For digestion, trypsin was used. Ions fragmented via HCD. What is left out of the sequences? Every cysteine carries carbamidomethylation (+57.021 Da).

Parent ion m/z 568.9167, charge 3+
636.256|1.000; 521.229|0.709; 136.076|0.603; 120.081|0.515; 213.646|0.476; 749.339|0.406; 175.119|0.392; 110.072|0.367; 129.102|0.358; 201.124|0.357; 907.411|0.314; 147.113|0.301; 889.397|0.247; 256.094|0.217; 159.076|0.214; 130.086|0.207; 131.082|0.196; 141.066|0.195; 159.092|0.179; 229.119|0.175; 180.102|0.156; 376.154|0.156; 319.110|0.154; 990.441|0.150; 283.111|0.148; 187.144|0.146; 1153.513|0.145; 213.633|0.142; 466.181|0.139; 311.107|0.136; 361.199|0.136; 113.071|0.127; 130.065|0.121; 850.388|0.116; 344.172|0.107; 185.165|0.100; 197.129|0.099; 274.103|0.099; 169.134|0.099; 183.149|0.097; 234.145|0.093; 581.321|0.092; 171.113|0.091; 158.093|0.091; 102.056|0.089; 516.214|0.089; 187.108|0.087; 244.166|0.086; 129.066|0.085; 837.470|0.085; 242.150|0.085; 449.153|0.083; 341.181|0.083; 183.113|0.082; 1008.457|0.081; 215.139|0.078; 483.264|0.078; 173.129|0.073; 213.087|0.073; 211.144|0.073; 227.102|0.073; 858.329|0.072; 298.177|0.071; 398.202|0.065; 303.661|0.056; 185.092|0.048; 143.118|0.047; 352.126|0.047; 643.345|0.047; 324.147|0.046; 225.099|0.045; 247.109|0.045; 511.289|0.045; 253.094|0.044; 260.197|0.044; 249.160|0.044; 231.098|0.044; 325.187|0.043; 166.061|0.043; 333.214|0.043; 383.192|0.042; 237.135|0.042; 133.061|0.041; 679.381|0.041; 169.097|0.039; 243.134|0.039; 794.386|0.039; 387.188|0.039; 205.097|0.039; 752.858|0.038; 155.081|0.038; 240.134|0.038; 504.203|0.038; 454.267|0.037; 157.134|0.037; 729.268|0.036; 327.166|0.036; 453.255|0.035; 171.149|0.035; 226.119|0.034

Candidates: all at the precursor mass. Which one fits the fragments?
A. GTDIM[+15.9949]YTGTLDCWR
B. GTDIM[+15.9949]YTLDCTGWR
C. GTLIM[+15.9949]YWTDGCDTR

Option A. Matches among the b and y ions: 11 for A, 7 for B and 2 for C.

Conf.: very strong, 99%
Assigned peaks: 636.256 y4; 521.229 y3; 136.076 imm Y; 749.339 y5; 175.119 y1; 201.124 DI-CO internal; 907.411 y7; 889.397 y7-H2O; 256.094 b3-H2O; 159.076 b2; 131.082 a2; 141.066 b2-H2O; 159.092 imm W; 229.119 DI internal; 376.154 DIM[+15.9949] internal; 990.441 y8-H2O; 283.111 M[+15.9949]Y-CO internal; 187.144 TL-CO internal; 1153.513 y9-H2O; 311.107 M[+15.9949]Y internal; 361.199 y2; 850.388 y6; 344.172 y2-NH3; 197.129 TL-H2O internal; 274.103 b3; 158.093 y1-NH3; 516.214 b5-H2O; 1008.457 y8; 215.139 TL internal; 387.188 b4; 504.203 y3-NH3